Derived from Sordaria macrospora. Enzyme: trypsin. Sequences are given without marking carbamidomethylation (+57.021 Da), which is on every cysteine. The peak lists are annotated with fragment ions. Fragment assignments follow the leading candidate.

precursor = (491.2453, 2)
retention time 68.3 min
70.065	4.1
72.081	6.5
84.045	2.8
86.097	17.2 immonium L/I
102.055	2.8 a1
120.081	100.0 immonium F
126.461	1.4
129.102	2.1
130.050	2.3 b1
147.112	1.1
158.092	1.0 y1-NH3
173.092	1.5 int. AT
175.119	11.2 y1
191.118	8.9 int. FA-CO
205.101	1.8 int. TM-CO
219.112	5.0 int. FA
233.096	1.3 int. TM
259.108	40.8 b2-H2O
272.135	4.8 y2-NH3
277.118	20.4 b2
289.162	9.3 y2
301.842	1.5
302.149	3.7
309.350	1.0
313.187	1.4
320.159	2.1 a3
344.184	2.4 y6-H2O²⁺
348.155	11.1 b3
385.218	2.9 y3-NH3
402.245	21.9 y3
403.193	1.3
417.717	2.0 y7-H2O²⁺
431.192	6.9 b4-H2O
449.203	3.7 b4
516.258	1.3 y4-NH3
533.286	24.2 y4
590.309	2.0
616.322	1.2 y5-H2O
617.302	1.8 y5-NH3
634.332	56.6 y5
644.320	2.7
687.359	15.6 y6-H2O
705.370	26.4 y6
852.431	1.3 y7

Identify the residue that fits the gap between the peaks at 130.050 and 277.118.
gap=147.068; residue=phenylalanine (F); residue mass=147.068

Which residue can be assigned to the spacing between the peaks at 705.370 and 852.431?
Observed difference: 147.061. Matching residue: phenylalanine (F). Residue mass: 147.068.

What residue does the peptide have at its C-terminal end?
Arginine [R].

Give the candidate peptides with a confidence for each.
- (+42.01)-SFATMLNR (very high, 99%)

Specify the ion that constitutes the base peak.
The ion observed at m/z 120.081 is immonium F. It represents the immonium ion of phenylalanine.